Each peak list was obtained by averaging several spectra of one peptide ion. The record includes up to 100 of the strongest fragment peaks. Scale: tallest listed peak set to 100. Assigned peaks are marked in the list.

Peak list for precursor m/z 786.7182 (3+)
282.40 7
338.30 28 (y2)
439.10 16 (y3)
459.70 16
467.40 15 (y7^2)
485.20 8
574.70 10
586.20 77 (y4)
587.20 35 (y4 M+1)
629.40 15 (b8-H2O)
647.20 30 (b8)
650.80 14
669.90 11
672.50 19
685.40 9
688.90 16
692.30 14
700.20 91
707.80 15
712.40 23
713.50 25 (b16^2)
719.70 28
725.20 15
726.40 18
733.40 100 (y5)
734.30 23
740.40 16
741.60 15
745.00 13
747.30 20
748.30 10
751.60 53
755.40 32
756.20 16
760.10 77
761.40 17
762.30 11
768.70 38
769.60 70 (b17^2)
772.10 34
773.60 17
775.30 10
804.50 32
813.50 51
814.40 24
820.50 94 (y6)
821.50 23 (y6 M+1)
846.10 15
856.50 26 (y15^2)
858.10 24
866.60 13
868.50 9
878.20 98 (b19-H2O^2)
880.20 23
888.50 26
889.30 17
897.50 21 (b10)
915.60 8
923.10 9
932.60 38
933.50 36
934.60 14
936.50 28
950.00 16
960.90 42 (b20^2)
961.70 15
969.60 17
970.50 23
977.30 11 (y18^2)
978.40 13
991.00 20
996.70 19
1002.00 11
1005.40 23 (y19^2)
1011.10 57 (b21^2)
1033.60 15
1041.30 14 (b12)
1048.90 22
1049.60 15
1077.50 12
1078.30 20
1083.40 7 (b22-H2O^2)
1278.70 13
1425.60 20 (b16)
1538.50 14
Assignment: GGAYGAGLSYSGIDGVLSFFTYR
Confidence: 0.99
Not ruled out: none
Modified residues: none
Elemental formula: C109H156N26O33
Matched intensity: 39%
Residues whose order the peaks leave open: G1-Y4, A6-L8, S9-Y10, S11-G12, I13-V16, Y22-R23

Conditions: Taxonomy: Schizosaccharomyces pombe. Tandem mass spectra were obtained by CID. MS2 resolution: low (0.5 m/z tolerance).